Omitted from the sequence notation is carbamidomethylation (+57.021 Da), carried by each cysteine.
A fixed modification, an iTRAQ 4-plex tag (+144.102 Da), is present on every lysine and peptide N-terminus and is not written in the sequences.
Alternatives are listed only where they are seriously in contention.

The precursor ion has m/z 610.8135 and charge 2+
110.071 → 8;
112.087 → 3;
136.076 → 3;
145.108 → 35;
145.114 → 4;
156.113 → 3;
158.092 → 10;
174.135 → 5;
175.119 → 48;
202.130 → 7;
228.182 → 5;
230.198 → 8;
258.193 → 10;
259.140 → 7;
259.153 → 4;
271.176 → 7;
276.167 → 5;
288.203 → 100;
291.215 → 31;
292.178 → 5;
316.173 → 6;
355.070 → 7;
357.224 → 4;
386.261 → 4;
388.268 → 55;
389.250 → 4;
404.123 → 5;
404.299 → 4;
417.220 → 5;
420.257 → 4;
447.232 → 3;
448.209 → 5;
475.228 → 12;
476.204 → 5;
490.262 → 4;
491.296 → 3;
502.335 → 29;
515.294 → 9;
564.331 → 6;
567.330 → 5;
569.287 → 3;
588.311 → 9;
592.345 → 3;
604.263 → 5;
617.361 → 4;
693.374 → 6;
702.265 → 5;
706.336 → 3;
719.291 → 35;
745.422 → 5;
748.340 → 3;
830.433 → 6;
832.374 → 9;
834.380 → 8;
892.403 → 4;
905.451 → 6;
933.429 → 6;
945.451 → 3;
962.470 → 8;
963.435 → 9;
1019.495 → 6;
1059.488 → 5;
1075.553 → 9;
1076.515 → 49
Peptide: GNCQDILTR
Estimated probability: 0.99
Mods: only the fixed ones; Chemical formula: C46[13C]3H85N16[15N]O17S; Calculated mass: 1219.6101 Da; Error: +1.9 ppm; Bonds covered: 8 of 8; Organism: Mus musculus; Residues whose order the peaks leave open: none
Fragment annotation: 175.119 y1 | 276.167 y2 | 389.250 y3 | 502.335 y4 | 617.361 y5 | 745.422 y6 | 905.451 y7 | 1019.495 y8 | 202.130 b1 | 316.173 b2 | 476.204 b3 | 604.263 b4 | 719.291 b5 | 832.374 b6 | 945.451 b7 | 158.092 y1-NH3 | 259.140 y2-NH3 | 702.265 b5-NH3 | 174.135 a1 | 448.209 a3 | 404.123 internal CQD | 112.087 Imm-R-NH3 | 145.108 tag ion

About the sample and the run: The biological source of the sample is Mus musculus. Proteins were proteolysed with trypsin. Acquired on Q Exactive.